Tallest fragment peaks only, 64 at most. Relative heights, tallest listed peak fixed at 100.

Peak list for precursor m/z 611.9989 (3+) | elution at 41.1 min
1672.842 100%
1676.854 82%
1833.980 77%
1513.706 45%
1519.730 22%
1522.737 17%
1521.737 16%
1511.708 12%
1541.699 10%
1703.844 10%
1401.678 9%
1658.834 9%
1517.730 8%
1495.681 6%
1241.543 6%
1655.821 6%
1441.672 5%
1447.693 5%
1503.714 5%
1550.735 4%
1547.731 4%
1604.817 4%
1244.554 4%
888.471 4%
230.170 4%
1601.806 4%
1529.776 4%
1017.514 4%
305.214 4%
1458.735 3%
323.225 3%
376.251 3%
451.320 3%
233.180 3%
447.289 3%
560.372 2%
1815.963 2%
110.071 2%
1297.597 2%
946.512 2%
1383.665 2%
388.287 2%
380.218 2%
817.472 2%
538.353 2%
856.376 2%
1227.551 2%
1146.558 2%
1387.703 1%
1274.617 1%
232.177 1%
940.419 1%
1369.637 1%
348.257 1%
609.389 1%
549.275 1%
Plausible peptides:
  (+304.21)-AALQEEEQASK(+304.21) with a sodium ion in place of a proton (+21.982 Da); the site is not settled, tentative
Precursor neutral mass: 1832.975 Da
Matched peaks: 1833.980 prec, 888.471 y5, 1017.514 y6, 305.214 intact tag, 1458.735 y10, 376.251 b1, 451.320 y1, 447.289 b2, 560.372 b3, 946.512 b6, 1383.665 b10, 817.472 b5, 538.353 y2, 1146.558 y7, 1387.703 y9, 1274.617 y8, 348.257 a1, 609.389 y3

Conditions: In terms of species, the sample is from Rattus norvegicus. Recorded for this sample: material: hippocampus; time: aged (70 weeks old at start); tmt mix: ethanol gavage and water gavage rats; fraction: 16. Protease for the digest: trypsin. Analysis was carried out on Q Exactive HF.